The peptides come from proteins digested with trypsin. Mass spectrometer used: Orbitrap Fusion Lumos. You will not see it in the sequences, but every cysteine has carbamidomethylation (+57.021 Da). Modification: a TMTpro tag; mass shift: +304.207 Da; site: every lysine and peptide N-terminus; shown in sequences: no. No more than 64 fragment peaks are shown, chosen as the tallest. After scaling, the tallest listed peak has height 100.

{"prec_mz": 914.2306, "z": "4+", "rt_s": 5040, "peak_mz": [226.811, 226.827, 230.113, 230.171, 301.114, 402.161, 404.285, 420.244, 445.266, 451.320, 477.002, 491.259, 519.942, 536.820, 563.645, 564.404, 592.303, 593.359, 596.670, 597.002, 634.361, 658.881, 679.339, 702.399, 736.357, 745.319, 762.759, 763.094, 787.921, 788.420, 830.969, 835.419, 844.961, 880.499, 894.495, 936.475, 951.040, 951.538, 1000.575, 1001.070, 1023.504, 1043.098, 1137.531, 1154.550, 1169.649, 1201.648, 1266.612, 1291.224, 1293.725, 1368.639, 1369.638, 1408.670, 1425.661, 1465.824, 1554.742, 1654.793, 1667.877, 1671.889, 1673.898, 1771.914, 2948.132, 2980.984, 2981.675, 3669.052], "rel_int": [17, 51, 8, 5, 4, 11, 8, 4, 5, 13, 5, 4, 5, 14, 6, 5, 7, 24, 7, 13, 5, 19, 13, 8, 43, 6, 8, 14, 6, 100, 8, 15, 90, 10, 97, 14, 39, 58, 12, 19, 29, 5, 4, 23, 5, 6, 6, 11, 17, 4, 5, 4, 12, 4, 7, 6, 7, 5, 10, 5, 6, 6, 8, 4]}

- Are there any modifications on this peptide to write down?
  None to report.

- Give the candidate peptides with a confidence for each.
  DKGYLMSGDLVIVTQGDVMSTVGSTNTTR - 99%

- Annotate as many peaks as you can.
  230.113 → internal TQ
301.114 → internal QGD
402.161 → internal TQGD
420.244 → b1
491.259 → y4
536.820 → b4^2
592.303 → y5
593.359 → b5^2
658.881 → b6^2
679.339 → y6
702.399 → b7^2
736.357 → y7
788.420 → b9^2
835.419 → y8
844.961 → b10^2
894.495 → b11^2
936.475 → y9
951.040 → b12^2
951.538 → b12^2 M+1
1000.575 → b13^2
1001.070 → b13^2 M+1
1023.504 → y10
1137.531 → y11-17
1154.550 → y11
1368.639 → y13
1369.638 → y13 M+1
1425.661 → y14
1654.793 → y16
1671.889 → b10-17

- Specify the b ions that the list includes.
  b1, b4, b5, b6, b7, b9, b10, b11, b12 and b13.

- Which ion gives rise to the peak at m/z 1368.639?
  mz=1368.639; ion=y13; description=the last 13 residues (DVMSTVGSTNTTR), charge 1+

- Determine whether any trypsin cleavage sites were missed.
  No cut occurred after K2, so the count is 1.